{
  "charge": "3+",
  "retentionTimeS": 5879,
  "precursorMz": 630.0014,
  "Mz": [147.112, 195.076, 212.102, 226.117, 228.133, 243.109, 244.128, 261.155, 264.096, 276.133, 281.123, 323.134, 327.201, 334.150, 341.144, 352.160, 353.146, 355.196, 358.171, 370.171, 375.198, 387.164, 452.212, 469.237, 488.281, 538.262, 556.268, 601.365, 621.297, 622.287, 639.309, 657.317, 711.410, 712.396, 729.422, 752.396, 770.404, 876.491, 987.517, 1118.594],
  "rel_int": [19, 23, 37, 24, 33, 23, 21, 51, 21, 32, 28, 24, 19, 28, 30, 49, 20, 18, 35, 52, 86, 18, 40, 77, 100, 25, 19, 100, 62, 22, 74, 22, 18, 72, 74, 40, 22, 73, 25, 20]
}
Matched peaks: y5 = 601.365 | y4 = 488.281 | y3 = 375.198 | b5 = 469.237 | y6 = 729.422 | b7-H2O = 639.309 | y7 = 876.491 | y6-NH3 = 712.396 | b4 = 370.171 | y2 = 261.155 | b4-H2O = 352.160 | b5-NH3 = 452.212 | b8-H2O = 752.396 | b2 = 212.102 | y3-NH3 = 358.171 | int. LN = 228.133 | int. QF = 276.133 | b3-H2O = 281.123 | y8-NH3 = 987.517 | b6-H2O = 538.262 | b2-NH3 = 195.076 | int. NQ = 243.109 | b8 = 770.404 | b7 = 657.317 | y2-NH3 = 244.128 | b4-NH3 = 353.146 | y9 = 1118.594 | b6 = 556.268 | y1 = 147.112 | int. PSAV = 355.196
First choice: NPSAVSTLNQFQLLNNK - very likely, 95%
Modifications: none
Mass error: -1.4 ppm
Share of listed intensity explained: 83%
Bonds covered: 13 of 16
Residues the ladder does not order: N1-P2, S3-A4, N9-Q10

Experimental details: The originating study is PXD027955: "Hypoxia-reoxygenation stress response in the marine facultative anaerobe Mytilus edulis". The sample was sourced from Mytilus edulis. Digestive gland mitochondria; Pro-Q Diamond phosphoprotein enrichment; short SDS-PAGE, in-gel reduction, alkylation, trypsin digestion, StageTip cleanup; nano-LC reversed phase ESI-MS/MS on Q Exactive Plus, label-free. Sample conditions: material: digestive gland mitochondria; extract: phosphoprotein enrichment; treatment: normoxic control. Enzyme: trypsin.